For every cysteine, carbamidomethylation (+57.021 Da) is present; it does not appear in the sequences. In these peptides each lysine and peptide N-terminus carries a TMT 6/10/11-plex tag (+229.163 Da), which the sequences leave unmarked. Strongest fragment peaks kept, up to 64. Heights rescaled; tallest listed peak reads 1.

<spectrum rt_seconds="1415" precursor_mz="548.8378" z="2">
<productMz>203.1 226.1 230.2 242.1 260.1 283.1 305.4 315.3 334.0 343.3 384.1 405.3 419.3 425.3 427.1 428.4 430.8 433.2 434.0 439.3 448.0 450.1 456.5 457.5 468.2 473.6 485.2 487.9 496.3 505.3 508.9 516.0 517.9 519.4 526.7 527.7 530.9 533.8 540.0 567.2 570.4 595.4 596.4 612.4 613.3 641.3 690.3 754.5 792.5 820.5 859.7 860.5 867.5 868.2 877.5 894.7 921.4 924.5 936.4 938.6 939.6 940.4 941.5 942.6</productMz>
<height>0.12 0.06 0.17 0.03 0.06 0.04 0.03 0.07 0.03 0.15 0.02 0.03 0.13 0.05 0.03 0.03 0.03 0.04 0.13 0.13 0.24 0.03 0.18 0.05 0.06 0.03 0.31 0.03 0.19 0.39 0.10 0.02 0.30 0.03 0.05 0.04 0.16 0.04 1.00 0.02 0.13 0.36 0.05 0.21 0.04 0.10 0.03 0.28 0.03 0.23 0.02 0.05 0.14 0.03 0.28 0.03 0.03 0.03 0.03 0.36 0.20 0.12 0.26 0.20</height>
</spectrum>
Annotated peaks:
- 203.1: y2
- 260.1: y3
- 485.2: y5
- 641.3: y6
- 754.5: y7
- 343.3: b1
- 612.4: b3
- 419.3: b5++
- 894.7: b6
- 448.0: b6++
- 242.1: y3-H2O
- 468.2: y5-NH3
- 595.4: b3-NH3
- 820.5: b5-NH3
- 877.5: b6-NH3
- 315.3: a1
- 540.0: precursor-H2O++
- 596.4: b3-NH3 isotope
- 613.3: b3 isotope
What it could be: {"LLRPQGPS": 0.99}
Mods: only the fixed ones
Chemical formula: C46[13C]4H86N13[15N]O13
Monoisotopic mass: 1095.6603 Da
Precursor error: +0.7 ppm
Protein match: Intermembrane lipid transfer protein VPS13C (Vps13c, Q8BX70)
Protein positions: 3741-3748
Organism: Mus musculus

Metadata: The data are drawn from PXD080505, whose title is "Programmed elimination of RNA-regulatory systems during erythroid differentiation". Species listed for the study: Homo sapiens and Mus musculus. Recorded for this sample: material: sorted blood reticulocytes; method: TMT multiplexed, SPS-MS3 with FAIMS; fraction: BPRP fraction 12. The protease here was trypsin. Ions fragmented via CID. Expect fragment mass errors of up to 0.5 m/z.